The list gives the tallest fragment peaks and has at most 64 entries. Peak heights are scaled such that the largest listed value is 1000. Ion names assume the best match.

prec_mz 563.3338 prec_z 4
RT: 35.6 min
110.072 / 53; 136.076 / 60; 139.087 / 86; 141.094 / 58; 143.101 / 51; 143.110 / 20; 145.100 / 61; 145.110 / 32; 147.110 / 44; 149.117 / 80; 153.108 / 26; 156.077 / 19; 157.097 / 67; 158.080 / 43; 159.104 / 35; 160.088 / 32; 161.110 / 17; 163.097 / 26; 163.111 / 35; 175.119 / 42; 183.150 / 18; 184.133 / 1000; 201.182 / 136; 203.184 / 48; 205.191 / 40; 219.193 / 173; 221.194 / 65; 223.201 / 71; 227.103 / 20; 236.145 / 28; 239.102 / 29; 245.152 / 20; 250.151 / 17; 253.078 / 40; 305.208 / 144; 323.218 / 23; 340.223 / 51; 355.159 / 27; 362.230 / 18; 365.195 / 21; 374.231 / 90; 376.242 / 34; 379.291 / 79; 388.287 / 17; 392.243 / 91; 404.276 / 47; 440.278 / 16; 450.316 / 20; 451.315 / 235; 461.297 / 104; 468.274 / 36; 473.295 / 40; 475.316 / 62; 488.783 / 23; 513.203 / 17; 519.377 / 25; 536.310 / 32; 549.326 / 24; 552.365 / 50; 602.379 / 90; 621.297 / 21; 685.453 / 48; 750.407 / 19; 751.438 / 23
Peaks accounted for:
451.32  y1+ +K[+304.2054]
751.44  y8++
392.24  b1+ +[+304.2054]-S
602.38  b3+ +PL
461.30  a2+
Best candidate: [+304.2054]-SPLFSDK[+304.2054]DSTLK[+304.2054]
Estimated confidence: low
Measured neutral mass: 2249.306 Da

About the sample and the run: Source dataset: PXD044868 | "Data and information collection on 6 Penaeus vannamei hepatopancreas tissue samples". The sample analysed here came from Penaeus vannamei. Conditions of this sample: material: hepatopancreas; treatment: white spot syndrome virus infection; time: 12 h post infection. For digestion, trypsin was used. The measurements were made on Q Exactive HF.